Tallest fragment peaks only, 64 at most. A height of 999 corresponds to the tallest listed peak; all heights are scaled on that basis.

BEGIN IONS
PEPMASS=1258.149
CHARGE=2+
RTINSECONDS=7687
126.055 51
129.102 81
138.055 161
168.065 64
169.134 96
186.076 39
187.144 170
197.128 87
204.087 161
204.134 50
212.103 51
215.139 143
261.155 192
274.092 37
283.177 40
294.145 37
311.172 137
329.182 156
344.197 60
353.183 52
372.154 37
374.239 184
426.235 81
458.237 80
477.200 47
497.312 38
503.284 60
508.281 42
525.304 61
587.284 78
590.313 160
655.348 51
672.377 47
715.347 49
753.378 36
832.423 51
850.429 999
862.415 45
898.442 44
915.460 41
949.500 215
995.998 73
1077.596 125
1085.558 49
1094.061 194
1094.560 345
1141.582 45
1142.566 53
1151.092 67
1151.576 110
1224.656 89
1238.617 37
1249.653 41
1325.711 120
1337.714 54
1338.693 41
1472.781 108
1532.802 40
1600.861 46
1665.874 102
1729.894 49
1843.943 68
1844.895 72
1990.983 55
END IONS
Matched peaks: 129.10 (y1-H2O), 187.14 (a2), 197.13 (b2-H2O), 204.13 (y2), 212.10 (internal NP), 215.14 (b2), 261.16 (y3), 311.17 (b3-H2O), 329.18 (b3), 344.20 (internal PVF), 372.15 (internal NEQ), 374.24 (y4), 426.24 (b4), 458.24 (internal NPVF), 477.20 (internal PYSE), 497.31 (a5), 503.28 (y5), 508.28 (b5-NH3), 525.30 (b5), 587.28 (internal PVFNE), 590.31 (y6), 655.35 (b6-NH3), 672.38 (b6), 715.35 (internal PVFNEQ), 753.38 (y7), 832.42 (y8-H2O), 850.43 (y8), 898.44 (b8-NH3), 915.46 (b8), 949.50 (y9), 996.00 (y17(2+)), 1077.60 (y10), 1085.56 (y19-NH3(2+)), 1094.06 (y19(2+)), 1094.56 (y19(2+)+i), 1142.57 (y20-NH3(2+)), 1151.09 (y20(2+)), 1224.66 (y11), 1249.65 (p-NH3(2+)), 1325.71 (y12), 1472.78 (y13), 1600.86 (y14), 1665.87 (b14), 1729.89 (y15), 1843.94 (y16), 1990.98 (y17)
Best candidate: TLNPVFNEQFTFKVPYSELGGK
Posterior probability: 99%
PTMs: none; Chemical formula: C118H175N27O34; Theoretical neutral mass: 2514.2795 Da; Intensity explained: 81%; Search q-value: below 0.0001; Protein: Synaptotagmin-1 (Syt1, P46096); Protein positions: 201-222; Precursor neutral mass: 2514.283 Da; Order taken from the database: T1-L2, G21-K22

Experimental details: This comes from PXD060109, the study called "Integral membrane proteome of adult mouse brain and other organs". Sample: Mus musculus. Digestion was done with trypsin.